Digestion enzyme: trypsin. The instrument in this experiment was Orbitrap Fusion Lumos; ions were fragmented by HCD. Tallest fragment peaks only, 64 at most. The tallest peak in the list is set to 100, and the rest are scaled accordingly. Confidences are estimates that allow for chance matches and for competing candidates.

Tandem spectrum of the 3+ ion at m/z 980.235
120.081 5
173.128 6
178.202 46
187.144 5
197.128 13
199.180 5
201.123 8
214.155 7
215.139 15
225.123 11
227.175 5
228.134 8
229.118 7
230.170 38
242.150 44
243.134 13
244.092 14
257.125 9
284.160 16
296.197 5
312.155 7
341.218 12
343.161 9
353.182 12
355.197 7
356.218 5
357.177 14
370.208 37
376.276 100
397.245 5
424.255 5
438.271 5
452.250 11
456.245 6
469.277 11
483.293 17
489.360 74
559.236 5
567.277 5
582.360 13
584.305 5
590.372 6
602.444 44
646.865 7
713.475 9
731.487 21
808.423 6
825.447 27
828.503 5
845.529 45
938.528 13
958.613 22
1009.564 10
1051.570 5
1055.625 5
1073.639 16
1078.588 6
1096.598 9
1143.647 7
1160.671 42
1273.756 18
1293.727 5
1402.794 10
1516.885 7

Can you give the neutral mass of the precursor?
Take the m/z, subtract 1.00728, multiply what remains by 3, and you get 2937.683 Da.

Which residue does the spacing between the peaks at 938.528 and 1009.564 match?
The gap equals 71.036 and corresponds to alanine (A), which has a residue mass of 71.037.

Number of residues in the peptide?
24 residues in total.

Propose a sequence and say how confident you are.
IQQLVQDIASLTLLEISDLNELLK[TMT6plex]
Match confidence: firm
Close rivals: -

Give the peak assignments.
internal-SL-CO (173.13), internal-LT-CO (187.14), internal-LT-H2O (197.13), internal-LL-CO (199.18), internal-SL (201.12), a2 (214.16), internal-LT (215.14), b2-NH3 (225.12), internal-LL (227.18), internal-VQ (228.13), internal-DI (229.12), intact tag (230.17), b2 (242.15), internal-LE (243.13), internal-QD (244.09), internal-QQ (257.13), internal-QLV (341.22), internal-VQD (343.16), b3-NH3 (353.18), internal-LLE (356.22), internal-QDI (357.18), b3 (370.21), y1 (376.28), internal-LVQD (456.25), internal-QQLV (469.28), b4 (483.29), y2 (489.36), b5 (582.36), y3 (602.44), y4-H2O (713.48), y4 (731.49), b7-NH3 (808.42), b7 (825.45), y5-NH3 (828.50), y5 (845.53), b8 (938.53), y6 (958.61), b9 (1009.56), y7-H2O (1055.63), y7 (1073.64), b10-H2O (1078.59), b10 (1096.60), y8-NH3 (1143.65), y8 (1160.67), y9 (1273.76), y10 (1402.79)

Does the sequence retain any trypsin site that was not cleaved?
Zero.

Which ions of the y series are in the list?
y1, y2, y3, y4, y5, y6, y7, y8, y9 and y10.